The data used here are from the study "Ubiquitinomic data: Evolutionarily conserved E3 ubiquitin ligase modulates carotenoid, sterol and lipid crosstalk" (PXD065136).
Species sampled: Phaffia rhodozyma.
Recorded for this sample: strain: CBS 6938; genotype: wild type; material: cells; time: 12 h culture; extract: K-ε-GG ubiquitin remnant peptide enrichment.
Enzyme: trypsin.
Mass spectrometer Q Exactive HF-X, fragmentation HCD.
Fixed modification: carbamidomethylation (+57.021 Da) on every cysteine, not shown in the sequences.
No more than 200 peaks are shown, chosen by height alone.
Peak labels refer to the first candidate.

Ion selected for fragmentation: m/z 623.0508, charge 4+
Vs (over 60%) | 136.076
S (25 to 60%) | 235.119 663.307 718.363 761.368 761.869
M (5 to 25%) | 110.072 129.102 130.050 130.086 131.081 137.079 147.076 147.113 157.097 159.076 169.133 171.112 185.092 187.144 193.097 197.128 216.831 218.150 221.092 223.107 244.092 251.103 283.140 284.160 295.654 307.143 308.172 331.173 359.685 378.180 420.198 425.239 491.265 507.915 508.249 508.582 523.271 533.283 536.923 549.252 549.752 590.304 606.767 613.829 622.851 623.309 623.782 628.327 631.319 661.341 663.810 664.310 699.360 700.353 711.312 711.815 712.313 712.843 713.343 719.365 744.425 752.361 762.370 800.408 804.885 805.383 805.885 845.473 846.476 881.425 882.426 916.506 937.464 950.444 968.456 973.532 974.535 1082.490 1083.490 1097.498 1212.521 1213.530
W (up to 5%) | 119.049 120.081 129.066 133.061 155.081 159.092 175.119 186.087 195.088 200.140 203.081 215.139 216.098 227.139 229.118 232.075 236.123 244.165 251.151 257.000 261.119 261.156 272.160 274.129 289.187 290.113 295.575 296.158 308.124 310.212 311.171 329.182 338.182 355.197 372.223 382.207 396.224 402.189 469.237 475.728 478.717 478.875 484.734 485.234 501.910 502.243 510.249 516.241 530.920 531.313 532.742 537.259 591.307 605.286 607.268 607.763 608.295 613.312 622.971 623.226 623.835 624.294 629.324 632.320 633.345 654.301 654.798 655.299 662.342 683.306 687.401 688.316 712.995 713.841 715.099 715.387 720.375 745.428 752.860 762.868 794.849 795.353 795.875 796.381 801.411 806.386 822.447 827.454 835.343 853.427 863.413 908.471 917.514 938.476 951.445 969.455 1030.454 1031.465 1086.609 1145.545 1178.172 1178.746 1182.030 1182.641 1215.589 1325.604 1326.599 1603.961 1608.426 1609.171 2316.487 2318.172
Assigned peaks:
y1 +K: 147.113
y2 +C: 307.143
y3 +A: 378.180
y4 +I: 491.265
y5 +H: 628.327
y6 +A: 699.360
y7 +T: 800.408
y8 +H: 937.464
y8++: 469.237
y9 +C: 1097.498
y9++: 549.252
y10 +D: 1212.521
y10++: 606.767
y11 +L: 1325.604
y11++: 663.307
y12++ +V: 712.843
y13++ +P: 761.368
y13+++: 507.915
y14++ +S: 804.885
y14+++: 536.923
y17++ +AGY: 950.444
y21+++: 752.361
b2 +HP: 235.119
b4 +GQ: 420.198
b5 +I: 533.283
b6 +G: 590.304
b6++: 295.654
b7 +A: 661.341
b7++: 331.173
b8 +G: 718.363
b8++: 359.685
b9 +Y: 881.425
b10 +S: 968.456
b10++: 484.734
y1-H2O: 129.102
y1-NH3: 130.086
y2-NH3: 290.113
y11-H2O++: 654.301
y14-H2O++: 795.875
b3-H2O: 274.129
b4-H2O: 402.189
b8-H2O: 700.353
b9-H2O: 863.413
b10-H2O++: 475.728
a7: 633.345
a9: 853.427
internal-GA: 129.066
internal-PG: 155.081
internal-SP-CO: 157.097
internal-PV-CO: 169.133
internal-IG: 171.112
internal-SP: 185.092
internal-GQ: 186.087
internal-GY-CO: 193.097
internal-PV: 197.128
internal-GY: 221.092
internal-YS-CO: 223.107
internal-LD: 229.118
internal-AC: 232.075
internal-YS: 251.103
internal-HI: 251.151
internal-PGQ: 283.140
internal-SPV: 284.160
internal-GYS: 308.124
internal-PVL: 310.212
internal-PGQI: 396.224
internal-PVLD: 425.239
imm. H: 110.072
imm. Y: 136.076
imm. Y M+1: 137.079
b2 M+1: 236.123
b6++ M+1: 296.158
b10++ M+1: 485.234
y13+++ M+1: 508.249
y13+++ M+2: 508.582
y14+++ M+1: 537.259
y9++ M+1: 549.752
b6 M+1: 591.307
y10++ M+1: 607.268
y11-H2O++ M+1: 654.798
y11-H2O++ M+2: 655.299
b7 M+1: 662.342
y11++ M+1: 663.810
y11++ M+2: 664.310
y12++ M+1: 713.343
y12++ M+2: 713.841
b8 M+1: 719.365
y13++ M+1: 761.869
y13++ M+2: 762.370
y13++ M+3: 762.868
y14-H2O++ M+1: 796.381
y7 M+1: 801.411
y14++ M+1: 805.383
y14++ M+2: 805.885
y14++ M+3: 806.386
b9 M+1: 882.426
b10 M+1: 969.455
y10 M+1: 1213.530
y11 M+1: 1326.599
Candidate: HPGQIGAGYSPVLDCHTAHIACK
Posterior probability: 99%
Theoretical neutral mass: 2488.1740 Da
Intensity explained: 66%
Specificity: one end was not made by the enzyme
Order taken from the database: H1-P2, G3-Q4